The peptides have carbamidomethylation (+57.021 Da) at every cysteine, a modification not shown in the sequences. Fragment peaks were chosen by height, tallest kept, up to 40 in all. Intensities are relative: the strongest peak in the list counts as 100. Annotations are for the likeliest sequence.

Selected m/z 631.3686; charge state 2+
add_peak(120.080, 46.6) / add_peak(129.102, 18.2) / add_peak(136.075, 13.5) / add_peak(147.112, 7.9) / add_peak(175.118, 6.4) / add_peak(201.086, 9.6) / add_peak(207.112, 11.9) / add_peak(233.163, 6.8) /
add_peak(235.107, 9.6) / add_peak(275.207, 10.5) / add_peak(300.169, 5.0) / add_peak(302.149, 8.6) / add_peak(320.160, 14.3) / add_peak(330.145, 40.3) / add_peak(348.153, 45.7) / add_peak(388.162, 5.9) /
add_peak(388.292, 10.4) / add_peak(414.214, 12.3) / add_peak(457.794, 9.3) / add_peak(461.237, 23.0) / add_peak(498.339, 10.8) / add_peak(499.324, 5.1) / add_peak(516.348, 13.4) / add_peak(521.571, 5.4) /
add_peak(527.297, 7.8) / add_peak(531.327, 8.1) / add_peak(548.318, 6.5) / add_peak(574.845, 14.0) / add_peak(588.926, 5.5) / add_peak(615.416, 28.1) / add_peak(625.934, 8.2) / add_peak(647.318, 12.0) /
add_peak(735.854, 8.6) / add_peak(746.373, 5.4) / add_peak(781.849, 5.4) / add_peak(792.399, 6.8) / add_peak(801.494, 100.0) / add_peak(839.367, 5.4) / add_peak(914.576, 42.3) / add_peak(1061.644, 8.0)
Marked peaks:
ion	m/z
y1+ +K	147.112
y2+ +K	275.207
y3+ +L	388.292
y4+ +Q	516.348
y5+ +V	615.416
y6+ +W	801.494
y7+ +I	914.576
y7++	457.794
y8+ +F	1061.644
y8++	531.327
y9++ +S	574.845
b2+ +[Acetyl]-AS	201.086
b3+ +F	348.153
b4+ +I	461.237
b5+ +W	647.318
y1-H2O+	129.102
y4-H2O+	498.339
y4-NH3+	499.324
b3-H2O+	330.145
a3+	320.160
int SF-CO	207.112
int SF	235.107
int IW	300.169
int WVQ	414.214
int IWVQ	527.297
imm. F	120.080
Top candidate: [Acetyl]-ASFIWVQLKK
Probability: 99%
Lower-ranked matches: n/a
Chemical formula: C62H96N14O14
Calculated monoisotopic mass: 1260.7230 Da
Error: -0.3 ppm
Intensity explained: 84%
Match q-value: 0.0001
Measured neutral mass: 1260.723 Da
Order not shown by the fragments: none

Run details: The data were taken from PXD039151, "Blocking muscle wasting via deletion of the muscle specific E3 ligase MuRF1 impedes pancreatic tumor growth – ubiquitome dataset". Taxon: Mus musculus. Experimental condition: material: tibialis anterior muscle (pooled); extract: diGly (K-ε-GG) ubiquitin remnant peptide enrichment. Proteins were digested with trypsin. MS2 spectra: HCD, acquired on Orbitrap Fusion Lumos.